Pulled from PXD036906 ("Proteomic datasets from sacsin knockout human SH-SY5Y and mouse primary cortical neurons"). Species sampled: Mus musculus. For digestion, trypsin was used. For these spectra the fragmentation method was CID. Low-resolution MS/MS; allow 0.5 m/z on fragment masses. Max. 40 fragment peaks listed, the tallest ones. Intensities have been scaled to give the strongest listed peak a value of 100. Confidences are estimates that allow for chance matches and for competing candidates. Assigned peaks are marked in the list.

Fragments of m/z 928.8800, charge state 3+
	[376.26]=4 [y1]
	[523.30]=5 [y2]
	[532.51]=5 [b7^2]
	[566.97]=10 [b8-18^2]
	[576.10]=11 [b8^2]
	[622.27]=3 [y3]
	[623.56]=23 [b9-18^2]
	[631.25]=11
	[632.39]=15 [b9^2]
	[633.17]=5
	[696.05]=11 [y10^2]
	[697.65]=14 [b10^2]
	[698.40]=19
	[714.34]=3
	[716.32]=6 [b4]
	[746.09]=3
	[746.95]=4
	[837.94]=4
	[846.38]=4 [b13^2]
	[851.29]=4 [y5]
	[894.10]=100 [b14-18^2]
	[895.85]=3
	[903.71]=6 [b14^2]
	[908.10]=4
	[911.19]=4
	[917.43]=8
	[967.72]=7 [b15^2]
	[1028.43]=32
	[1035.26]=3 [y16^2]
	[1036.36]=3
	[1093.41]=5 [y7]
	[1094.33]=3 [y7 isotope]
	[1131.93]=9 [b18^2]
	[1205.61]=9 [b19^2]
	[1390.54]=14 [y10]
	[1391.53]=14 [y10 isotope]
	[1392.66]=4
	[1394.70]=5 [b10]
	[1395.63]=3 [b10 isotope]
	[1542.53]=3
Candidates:
* [TMT6plex]-FLIIPLHSLMPTVNQTQVFK[TMT6plex] (near certain)
Mass error: +0.1 ppm; Explained intensity: 73%; Bond coverage: 11 of 19; Source protein: ATP-dependent DNA/RNA helicase DHX36 (Dhx36, Q8VHK9); Taxon: Mus musculus; Neutral mass: 2783.618 Da; Residues the ladder does not order: F1-I4, P5-H7, P11-V13, T16-Q17